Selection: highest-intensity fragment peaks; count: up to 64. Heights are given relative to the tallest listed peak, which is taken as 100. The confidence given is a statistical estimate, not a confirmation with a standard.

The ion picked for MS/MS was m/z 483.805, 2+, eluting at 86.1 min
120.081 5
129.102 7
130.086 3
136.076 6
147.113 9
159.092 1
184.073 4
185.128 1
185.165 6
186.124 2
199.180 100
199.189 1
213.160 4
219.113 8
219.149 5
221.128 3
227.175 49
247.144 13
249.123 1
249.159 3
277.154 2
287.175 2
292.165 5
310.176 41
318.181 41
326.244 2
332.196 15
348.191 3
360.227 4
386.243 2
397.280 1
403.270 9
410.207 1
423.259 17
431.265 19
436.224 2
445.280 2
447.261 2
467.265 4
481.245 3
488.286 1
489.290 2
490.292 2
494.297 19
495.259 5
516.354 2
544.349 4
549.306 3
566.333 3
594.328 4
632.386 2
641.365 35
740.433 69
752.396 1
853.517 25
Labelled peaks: [(199.180, "a2"), (740.433, "y6"), (227.175, "b2"), (318.181, "internal VFA"), (310.176, "y2"), (641.365, "y5"), (853.517, "y7"), (494.297, "y4"), (431.265, "internal LVFA"), (423.259, "y3"), (332.196, "internal FAL"), (247.144, "internal VF"), (147.113, "y1"), (219.113, "internal FA"), (129.102, "y1-H2O"), (185.165, "internal LV-CO"), (136.076, "immonium Y"), (120.081, "immonium F"), (219.149, "internal VF-CO"), (292.165, "y2-H2O"), (495.259, "internal FALY"), (213.160, "internal LV"), (360.227, "internal LVF"), (544.349, "b5"), (130.086, "y1-NH3"), (348.191, "internal ALY"), (249.159, "internal LY-CO"), (326.244, "b3"), (277.154, "internal LY"), (516.354, "a5"), (185.128, "internal AL")]
Interpretation: ILVFALYK
Est. probability: 0.99
Matched intensity: 90%
Backbone bonds with an ion: 7 of 7
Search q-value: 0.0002
Residues the ladder does not order: none

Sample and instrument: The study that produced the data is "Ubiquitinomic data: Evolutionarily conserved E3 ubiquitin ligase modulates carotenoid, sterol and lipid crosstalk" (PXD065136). The sample was prepared from Phaffia rhodozyma. Conditions of this sample: strain: CBS 6938; genotype: wild type; material: cells; time: 12 h culture; extract: K-ε-GG ubiquitin remnant peptide enrichment. The digesting enzyme was trypsin. For these measurements the instrument was Q Exactive HF-X and fragmentation was done by HCD.